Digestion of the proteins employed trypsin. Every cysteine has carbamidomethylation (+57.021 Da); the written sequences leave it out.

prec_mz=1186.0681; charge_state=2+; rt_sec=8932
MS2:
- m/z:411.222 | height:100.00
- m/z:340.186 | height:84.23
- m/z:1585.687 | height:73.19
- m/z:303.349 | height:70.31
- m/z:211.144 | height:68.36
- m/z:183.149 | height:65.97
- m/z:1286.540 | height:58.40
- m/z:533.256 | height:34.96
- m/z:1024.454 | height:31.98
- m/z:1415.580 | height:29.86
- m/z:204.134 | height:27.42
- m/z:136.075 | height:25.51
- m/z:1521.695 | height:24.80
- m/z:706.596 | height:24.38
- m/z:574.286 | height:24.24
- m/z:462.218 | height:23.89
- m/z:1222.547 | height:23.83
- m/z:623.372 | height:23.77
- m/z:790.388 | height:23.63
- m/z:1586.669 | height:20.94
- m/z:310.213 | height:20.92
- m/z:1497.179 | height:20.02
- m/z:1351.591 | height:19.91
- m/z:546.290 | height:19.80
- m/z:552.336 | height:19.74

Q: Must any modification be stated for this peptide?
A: Affirmative: oxidation on M14.

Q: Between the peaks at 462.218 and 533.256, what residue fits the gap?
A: The distance between the peaks is 71.038, which fits the residue mass of alanine (A), 71.037.

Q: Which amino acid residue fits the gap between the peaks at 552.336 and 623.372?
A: A gap of 71.036 fits alanine (A), residue mass 71.037.

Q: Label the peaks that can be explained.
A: 411.22 is int PIEA | 340.19 is int PIE | 1585.69 is y15 | 211.14 is int LP | 183.15 is int LP-CO | 1286.54 is y12 | 533.26 is y5 | 1024.45 is y10 | 1415.58 is y13 | 204.13 is y2 | 136.08 is imm. Y | 1521.70 is y15-CH4SO | 574.29 is int PIEAY | 462.22 is y4 | 1222.55 is y12-CH4SO | 623.37 is b6 | 790.39 is y8 | 310.21 is b3 | 552.34 is b5

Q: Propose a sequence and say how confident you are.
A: VLPIEAYGIEMMSM[+15.9949]GSLAEEGK [probable]

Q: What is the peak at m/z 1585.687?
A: The m/z 1585.687 peak is y15, meaning the last 15 residues (GIEMMSMGSLAEEGK), charge 1+.